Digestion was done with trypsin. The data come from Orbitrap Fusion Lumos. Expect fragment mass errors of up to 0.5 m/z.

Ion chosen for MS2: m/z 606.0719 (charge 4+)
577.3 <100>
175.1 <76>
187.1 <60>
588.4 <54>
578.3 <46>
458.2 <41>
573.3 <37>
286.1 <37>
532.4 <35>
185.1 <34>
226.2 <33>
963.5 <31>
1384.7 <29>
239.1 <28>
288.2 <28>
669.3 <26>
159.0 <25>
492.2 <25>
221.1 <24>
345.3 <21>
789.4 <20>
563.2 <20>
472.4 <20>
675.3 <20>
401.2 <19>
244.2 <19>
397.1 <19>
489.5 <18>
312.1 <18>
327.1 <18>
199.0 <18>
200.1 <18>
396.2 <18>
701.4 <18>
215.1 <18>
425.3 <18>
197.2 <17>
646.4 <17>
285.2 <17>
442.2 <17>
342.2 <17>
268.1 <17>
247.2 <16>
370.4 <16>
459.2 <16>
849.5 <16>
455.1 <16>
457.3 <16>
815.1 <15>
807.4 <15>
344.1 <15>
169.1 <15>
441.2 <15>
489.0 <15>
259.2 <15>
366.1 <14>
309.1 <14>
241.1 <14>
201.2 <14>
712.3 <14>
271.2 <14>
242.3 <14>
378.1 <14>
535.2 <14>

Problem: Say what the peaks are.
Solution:
- 159.0: a(2)+
- 169.1: b(2)-H2O+
- 175.1: y(1)+
- 187.1: b(2)+
- 268.1: b(3)-H2O+
- 271.2: y(2)-NH3+
- 286.1: b(3)+
- 288.2: y(2)+
- 401.2: y(3)+
- 472.4: y(4)+
- 573.3: y(5)+
- 675.3: y(17)+++
- 701.4: y(6)+
- 963.5: y(8)+
- 1384.7: y(11)+

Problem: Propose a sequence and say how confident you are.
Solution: DAVIPGLQKDYEEDFKTALLR - 99%